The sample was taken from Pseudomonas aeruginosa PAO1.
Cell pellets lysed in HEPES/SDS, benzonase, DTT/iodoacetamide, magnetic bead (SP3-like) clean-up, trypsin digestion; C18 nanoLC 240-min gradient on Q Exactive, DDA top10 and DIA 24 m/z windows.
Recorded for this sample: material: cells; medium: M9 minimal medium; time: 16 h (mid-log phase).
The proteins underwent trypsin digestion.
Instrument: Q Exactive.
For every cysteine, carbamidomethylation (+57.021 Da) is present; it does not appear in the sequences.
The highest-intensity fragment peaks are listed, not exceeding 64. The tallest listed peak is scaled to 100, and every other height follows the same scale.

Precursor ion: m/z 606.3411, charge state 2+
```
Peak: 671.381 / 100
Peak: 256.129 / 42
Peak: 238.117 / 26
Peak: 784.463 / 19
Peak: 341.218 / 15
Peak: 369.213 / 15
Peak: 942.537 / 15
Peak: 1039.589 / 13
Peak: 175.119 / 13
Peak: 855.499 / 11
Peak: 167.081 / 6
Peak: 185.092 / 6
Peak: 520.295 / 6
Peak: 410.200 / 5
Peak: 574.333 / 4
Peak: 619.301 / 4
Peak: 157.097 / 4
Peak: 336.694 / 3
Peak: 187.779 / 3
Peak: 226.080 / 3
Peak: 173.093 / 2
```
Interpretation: ATPSALPSALQR (confidence 0.99)
Theoretical neutral mass: 1210.6670 Da
Mass error: +0.5 ppm
Intensity explained: 91%
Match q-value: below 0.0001
Precursor neutral mass: 1210.668 Da
Marked peaks: 157.10 (internal PS-CO), 167.08 (internal PS-H2O), 173.09 (b2), 175.12 (y1), 185.09 (internal PS), 238.12 (internal PSA-H2O), 256.13 (internal PSA), 369.21 (internal PSAL), 410.20 (b5-H2O), 520.30 (y10(2+)), 574.33 (y5), 671.38 (y6), 784.46 (y7), 855.50 (y8), 942.54 (y9), 1039.59 (y10)